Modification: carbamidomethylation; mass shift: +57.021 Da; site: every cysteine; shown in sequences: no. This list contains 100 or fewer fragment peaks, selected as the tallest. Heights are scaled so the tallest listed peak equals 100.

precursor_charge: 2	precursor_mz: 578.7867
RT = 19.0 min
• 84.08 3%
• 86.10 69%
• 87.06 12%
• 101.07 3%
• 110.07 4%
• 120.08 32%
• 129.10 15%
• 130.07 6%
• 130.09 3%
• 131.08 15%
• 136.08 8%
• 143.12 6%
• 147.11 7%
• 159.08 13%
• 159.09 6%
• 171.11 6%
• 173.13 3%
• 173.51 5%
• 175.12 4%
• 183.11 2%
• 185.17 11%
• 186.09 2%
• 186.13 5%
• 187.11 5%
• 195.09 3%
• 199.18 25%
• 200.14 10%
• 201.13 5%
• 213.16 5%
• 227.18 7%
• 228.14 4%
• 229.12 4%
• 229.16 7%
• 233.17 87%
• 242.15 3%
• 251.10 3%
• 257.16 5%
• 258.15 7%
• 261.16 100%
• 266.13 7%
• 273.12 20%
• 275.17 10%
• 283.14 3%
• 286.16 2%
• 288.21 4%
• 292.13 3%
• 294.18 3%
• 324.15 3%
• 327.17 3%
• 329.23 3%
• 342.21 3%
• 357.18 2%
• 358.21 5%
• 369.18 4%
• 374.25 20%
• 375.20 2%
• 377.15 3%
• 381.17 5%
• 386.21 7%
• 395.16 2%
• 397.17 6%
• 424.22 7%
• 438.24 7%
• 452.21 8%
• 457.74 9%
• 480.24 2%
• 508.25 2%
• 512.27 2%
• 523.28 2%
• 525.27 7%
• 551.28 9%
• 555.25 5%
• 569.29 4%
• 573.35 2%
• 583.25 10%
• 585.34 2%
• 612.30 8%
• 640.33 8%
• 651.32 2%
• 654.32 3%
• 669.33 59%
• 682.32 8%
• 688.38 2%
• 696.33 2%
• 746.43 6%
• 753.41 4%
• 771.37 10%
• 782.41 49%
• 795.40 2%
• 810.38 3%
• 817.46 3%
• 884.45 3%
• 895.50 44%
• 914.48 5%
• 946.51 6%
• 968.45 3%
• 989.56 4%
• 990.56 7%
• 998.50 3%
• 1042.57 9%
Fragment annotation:
375.20  y3 +WVA
512.27  y4 +H
569.29  y5 +G
640.33  y6 +A
771.37  y7 +M
884.45  y8 +L
998.50  y9 +N
159.08  b2 +SA
273.12  b3 +N
386.21  b4 +L
968.45  b9
171.11  y2-H2O
131.08  a2
358.21  a4
86.10  imm. L/I
87.06  imm. N
110.07  imm. H
159.09  imm. W
Best candidate: SANLMAGHWVA (confidence 0.98)
Modifications: none
Calculated mass: 1155.5495 Da
Intensity explained: 20%
Cleavages seen: 8 of 10
Protein match: Alcohol dehydrogenase 1 (ADH1, P00330)
Position in protein: 165-175
Organism: Saccharomyces cerevisiae
Measured neutral mass: 1155.559 Da
Cleavage: one end was not made by the enzyme

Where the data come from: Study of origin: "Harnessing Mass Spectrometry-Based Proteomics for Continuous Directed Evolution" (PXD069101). The sample material stems from Saccharomyces cerevisiae. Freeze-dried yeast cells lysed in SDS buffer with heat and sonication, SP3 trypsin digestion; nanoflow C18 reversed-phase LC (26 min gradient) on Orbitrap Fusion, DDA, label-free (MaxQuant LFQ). Sample details: method: nano C18 LC, Orbitrap Fusion DDA, label-free. The protease used was trypsin. Precursors were fragmented using HCD.